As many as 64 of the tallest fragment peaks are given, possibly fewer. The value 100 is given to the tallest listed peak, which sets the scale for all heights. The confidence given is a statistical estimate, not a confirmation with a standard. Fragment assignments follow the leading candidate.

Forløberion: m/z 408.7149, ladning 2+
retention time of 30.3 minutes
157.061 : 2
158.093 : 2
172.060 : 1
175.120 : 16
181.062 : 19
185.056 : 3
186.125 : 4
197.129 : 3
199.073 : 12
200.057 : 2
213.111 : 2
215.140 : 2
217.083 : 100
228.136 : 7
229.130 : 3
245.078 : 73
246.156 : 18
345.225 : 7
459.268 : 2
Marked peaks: 175.12 y(1) +R, 246.16 y(2) +A, 345.23 y(3) +V, 459.27 y(4) +N, 245.08 b(2) +DE, 158.09 y(1)-NH3, 229.13 y(2)-NH3, 217.08 a(2), 228.14 int. IN
Possible identities:
#1 DEINVAR (confidence 0.98)
PTMs: none | Monoisotopic mass: 815.4137 Da | Share of listed intensity explained: 82% | Bonds covered: 5 of 6 | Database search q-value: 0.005 | Protein: Solute-binding protein family 5 domain-containing protein (THAPSDRAFT_bd938, B8LEL7) | Order not shown by the fragments: D1-E2

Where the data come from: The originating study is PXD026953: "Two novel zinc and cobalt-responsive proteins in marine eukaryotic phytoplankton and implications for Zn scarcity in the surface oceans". The sample: organism: Thalassiosira pseudonana; strain: CCMP1335; material: whole cells; treatment: cobalt added (no zinc); time: log phase; medium: EDTA-buffered trace metal seawater medium. The peptides result from digestion with trypsin. The instrument in this experiment was Q Exactive.